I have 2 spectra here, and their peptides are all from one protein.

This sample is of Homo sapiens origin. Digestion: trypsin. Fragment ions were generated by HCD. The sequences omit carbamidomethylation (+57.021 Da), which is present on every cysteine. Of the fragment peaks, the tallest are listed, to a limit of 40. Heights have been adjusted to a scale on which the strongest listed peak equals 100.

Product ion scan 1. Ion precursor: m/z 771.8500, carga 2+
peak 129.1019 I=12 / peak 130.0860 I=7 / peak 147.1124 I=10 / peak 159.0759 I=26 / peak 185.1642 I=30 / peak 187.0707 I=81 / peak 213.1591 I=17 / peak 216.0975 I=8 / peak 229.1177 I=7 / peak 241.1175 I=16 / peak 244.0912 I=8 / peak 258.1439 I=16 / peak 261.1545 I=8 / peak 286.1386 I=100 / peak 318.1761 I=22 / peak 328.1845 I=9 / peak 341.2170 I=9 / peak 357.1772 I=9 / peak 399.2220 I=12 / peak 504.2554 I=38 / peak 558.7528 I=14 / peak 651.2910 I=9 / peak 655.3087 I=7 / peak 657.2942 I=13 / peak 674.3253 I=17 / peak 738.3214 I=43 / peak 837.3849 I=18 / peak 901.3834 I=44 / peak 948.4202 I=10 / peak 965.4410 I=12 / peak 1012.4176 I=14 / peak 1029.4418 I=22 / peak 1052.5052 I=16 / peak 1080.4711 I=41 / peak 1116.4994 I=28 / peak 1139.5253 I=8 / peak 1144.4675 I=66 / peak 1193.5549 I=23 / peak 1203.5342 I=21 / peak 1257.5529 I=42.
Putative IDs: {"DAVLDQYSM(ox)WGNK": "very high, 99%"}
Fragment ions: 147.1124 y1; 261.1545 y2; 318.1761 y3; 504.2554 y4; 651.2910 y5; 738.3214 y6; 901.3834 y7; 1029.4418 y8; 1144.4675 y9; 1257.5529 y10; 187.0707 b2; 286.1386 b3; 399.2220 b4; 129.1019 y1-18; 130.0860 y1-17; 674.3253 y6-64; 837.3849 y7-64; 965.4410 y8-64; 1012.4176 y8-17; 1080.4711 y9-64; 1193.5549 y10-64; 159.0759 a2; 258.1439 a3; 185.1642 int(VL-28); 213.1591 int(VL); 216.0975 int(DQ-28); 229.1177 int(LD); 244.0912 int(DQ); 328.1845 int(VLD); 357.1772 int(LDQ)

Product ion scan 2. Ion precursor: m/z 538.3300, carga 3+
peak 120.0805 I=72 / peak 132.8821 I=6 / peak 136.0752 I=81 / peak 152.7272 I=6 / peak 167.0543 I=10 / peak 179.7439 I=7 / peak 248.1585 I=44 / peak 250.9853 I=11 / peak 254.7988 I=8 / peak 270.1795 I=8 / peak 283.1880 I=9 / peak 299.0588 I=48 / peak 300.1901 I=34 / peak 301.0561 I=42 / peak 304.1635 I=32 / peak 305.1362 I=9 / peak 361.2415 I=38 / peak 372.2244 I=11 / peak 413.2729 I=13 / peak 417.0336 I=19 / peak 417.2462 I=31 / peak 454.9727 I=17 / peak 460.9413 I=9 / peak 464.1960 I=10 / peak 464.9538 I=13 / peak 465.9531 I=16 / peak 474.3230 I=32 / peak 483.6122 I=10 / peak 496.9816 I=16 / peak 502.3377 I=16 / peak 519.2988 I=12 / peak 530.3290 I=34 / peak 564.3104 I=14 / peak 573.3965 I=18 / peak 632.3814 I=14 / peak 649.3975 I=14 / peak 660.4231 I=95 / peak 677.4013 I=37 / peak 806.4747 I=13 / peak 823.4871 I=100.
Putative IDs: {"FGVLLFLYSVLLTK": "high, 90%"}
Fragment ions: 248.1585 y2; 361.2415 y3; 474.3230 y4; 573.3965 y5; 660.4231 y6; 823.4871 y7; 304.1635 b3; 417.2462 b4; 530.3290 b5; 677.4013 b6; 502.3377 a5; 649.3975 a6; 270.1795 int(GVL); 300.1901 int(SVL); 413.2729 int(SVLL); 120.0805 F immonium; 136.0752 Y immonium

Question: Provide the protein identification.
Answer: Ubiquitin carboxyl-terminal hydrolase MINDY-3 (MINDY3, Q9H8M7).

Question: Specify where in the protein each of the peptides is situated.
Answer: DAVLDQYSMWGNK (166-178), FGVLLFLYSVLLTK (179-192).

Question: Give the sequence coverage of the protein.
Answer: Coverage 6% (27/445 residues).